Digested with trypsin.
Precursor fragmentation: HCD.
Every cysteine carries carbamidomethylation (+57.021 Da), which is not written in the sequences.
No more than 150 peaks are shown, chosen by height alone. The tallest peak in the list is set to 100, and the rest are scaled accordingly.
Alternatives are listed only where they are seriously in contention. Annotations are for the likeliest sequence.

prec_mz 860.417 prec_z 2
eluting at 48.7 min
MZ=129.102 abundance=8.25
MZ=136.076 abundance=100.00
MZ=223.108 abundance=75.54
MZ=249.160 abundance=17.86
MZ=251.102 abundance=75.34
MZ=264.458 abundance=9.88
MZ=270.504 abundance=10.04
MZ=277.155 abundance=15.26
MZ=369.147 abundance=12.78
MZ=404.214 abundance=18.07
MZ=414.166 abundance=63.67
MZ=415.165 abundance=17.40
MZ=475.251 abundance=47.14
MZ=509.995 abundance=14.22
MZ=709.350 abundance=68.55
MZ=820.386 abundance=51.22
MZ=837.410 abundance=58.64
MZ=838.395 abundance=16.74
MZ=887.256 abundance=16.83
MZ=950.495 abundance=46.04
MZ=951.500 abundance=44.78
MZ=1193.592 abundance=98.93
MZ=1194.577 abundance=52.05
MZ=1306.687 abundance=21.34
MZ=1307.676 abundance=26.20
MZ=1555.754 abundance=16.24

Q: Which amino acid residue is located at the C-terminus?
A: Lysine, K.

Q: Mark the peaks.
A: 129.102 = y1-H2O+ | 136.076 = imm. Y | 223.108 = a2+ | 249.160 = YL-CO internal | 251.102 = b2+ | 277.155 = YL internal | 404.214 = y4+ | 414.166 = b3+ | 415.165 = b3+ isotope | 475.251 = y5+ | 709.350 = y7+ | 820.386 = y8-NH3+ | 837.410 = y8+ | 950.495 = y9+ | 951.500 = y9+ isotope

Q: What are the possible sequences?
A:
1) SYYLNEIQSFAGAEK (high, 99%)

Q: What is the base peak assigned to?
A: Peak at m/z 136.076, assigned imm. Y: the immonium ion of tyrosine.

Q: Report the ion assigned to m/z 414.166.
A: The peak at m/z 414.166 belongs to b3+, i.e. the first 3 residues (SYY), charge 1+.